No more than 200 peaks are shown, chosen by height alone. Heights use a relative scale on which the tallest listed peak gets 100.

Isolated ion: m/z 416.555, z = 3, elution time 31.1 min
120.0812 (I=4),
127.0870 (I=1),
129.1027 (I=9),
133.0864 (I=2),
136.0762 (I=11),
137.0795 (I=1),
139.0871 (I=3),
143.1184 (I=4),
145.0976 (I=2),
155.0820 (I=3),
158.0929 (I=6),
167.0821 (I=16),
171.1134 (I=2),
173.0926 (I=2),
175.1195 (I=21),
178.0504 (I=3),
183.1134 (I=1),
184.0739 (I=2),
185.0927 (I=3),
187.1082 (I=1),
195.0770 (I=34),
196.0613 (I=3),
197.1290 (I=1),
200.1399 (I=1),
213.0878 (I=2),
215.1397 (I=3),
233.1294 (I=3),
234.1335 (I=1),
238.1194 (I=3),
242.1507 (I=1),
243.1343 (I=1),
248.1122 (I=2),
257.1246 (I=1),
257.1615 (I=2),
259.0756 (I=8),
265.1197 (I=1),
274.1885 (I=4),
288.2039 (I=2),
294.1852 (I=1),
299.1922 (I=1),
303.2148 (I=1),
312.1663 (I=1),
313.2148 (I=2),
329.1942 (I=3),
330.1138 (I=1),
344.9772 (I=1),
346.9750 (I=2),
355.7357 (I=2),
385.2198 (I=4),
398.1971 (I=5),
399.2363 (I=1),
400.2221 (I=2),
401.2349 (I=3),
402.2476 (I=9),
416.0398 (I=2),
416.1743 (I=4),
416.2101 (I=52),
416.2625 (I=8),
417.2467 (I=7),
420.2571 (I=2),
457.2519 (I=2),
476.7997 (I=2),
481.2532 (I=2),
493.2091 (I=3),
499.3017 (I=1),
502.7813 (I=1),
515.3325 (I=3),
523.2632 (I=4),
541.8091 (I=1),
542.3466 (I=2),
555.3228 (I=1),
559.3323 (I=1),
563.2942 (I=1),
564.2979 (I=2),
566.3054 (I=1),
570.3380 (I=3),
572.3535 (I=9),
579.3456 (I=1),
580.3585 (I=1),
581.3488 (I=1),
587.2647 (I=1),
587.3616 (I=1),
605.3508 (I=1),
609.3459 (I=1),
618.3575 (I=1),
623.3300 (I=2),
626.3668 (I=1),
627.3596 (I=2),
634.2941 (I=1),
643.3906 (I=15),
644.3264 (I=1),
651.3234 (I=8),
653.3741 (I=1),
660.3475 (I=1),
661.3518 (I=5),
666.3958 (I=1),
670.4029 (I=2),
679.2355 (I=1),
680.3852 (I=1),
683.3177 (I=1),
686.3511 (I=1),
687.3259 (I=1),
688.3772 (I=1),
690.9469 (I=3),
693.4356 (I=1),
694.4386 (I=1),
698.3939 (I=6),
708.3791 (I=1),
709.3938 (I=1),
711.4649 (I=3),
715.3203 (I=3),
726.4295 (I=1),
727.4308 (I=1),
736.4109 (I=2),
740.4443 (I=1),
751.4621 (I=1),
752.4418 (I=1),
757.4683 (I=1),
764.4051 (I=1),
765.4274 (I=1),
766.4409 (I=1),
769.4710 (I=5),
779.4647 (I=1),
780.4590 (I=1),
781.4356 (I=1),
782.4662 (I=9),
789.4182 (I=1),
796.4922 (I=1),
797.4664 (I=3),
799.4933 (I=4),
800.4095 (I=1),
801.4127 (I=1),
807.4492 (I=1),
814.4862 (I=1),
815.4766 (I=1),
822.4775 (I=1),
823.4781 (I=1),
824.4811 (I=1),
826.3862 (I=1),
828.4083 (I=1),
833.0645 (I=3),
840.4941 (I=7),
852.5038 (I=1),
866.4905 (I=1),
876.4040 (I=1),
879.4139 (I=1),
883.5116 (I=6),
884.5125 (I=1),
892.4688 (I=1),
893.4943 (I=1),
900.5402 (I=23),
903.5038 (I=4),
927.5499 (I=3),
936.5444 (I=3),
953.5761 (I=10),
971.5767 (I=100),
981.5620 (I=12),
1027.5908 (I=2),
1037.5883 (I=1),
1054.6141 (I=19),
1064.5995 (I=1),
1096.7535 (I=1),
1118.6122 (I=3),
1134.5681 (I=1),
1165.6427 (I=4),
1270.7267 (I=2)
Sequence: EM(+15.99)ATRAGLQVR
How sure: confident
Mods: oxidation on M2; Molecular formula: C50H90N18O17S; Explained intensity: 45%; Backbone bonds with an ion: 10 of 10; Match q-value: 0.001; Protein match: Rho-related GTP-binding protein RhoC (RHOC, P08134); Organism: Homo sapiens; Measured neutral mass: 1246.643 Da; Order taken from the database: none
Fragment assignments:
| m/z | ion |
|---|---|
| 143.1184 | internal-GL-CO |
| 145.0976 | internal-AT-CO |
| 155.0820 | internal-AT-H2O |
| 158.0929 | y1-NH3 |
| 171.1134 | internal-GL |
| 173.0926 | internal-AT |
| 175.1195 | y1 |
| 213.0878 | b2-CH4SO |
| 242.1507 | internal-LQ |
| 257.1615 | y2-NH3 |
| 259.0756 | b2-H2O |
| 274.1885 | y2 |
| 329.1942 | internal-ATR |
| 330.1138 | b3-H2O |
| 385.2198 | y3-NH3 |
| 402.2476 | y3 |
| 515.3325 | y4 |
| 555.3228 | y5-NH3 |
| 572.3535 | y5 |
| 587.2647 | b5-H2O |
| 626.3668 | y6-NH3 |
| 643.3906 | y6 |
| 715.3203 | b7-H2O |
| 782.4662 | y7-NH3 |
| 799.4933 | y7 |
| 828.4083 | b8-H2O |
| 883.5116 | y8-NH3 |
| 884.5125 | y8-NH3+i |
| 900.5402 | y8 |
| 953.5761 | y9-H2O |
| 971.5767 | y9 |
| 1054.6141 | y10-CH4SO |
| 1118.6122 | y10 |

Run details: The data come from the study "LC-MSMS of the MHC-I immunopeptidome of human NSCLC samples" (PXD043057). Organism(s): Homo sapiens. Digestion protocol: none (no protease). MS/MS acquired on orbitrap.